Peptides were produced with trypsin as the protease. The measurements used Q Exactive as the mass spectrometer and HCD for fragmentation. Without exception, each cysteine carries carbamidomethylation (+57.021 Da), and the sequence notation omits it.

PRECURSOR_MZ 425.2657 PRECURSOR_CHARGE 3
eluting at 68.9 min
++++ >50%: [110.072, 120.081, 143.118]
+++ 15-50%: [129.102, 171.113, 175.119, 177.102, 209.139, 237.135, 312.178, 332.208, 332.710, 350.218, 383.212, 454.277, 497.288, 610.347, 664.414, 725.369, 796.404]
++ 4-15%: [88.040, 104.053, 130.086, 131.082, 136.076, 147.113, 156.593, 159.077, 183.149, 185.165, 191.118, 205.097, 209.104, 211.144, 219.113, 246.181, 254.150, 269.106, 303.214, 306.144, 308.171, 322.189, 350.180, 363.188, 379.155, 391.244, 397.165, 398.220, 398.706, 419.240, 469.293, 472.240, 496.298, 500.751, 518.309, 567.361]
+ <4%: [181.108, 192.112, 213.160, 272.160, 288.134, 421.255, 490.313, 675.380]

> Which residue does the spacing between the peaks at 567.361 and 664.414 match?
Between the peaks lies a gap of 97.053, matching proline (P), for which the residue mass is 97.053.

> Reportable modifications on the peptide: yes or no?
No, nothing to report.

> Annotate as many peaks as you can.
147.113 y1 +K, 246.181 y2 +V, 454.277 y4 +AH, 567.361 y5 +L, 664.414 y6 +P, 332.710 y6++, 237.135 b2 +HV, 350.218 b3 +L, 497.288 b4 +F, 129.102 y1-H2O, 130.086 y1-NH3, 332.208 b3-H2O, 209.139 a2, 469.293 a4, 181.108 internal-AH-CO, 183.149 internal-IP-CO, 185.165 internal-VL-CO, 209.104 internal-AH, 211.144 internal-IP, 213.160 internal-VL, 308.171 internal-AHV, 322.189 internal-LAH, 419.240 internal-PLAH, 421.255 internal-LAHV, 518.309 internal-PLAHV, 110.072 imm(H), 120.081 imm(F)

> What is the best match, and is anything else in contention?
1. HVLFIPLAHVK (confidence 0.99)

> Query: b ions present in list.
b2, b3 and b4.

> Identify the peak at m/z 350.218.
mz=350.218; ion=b3; description=the first 3 residues (HVL), charge 1+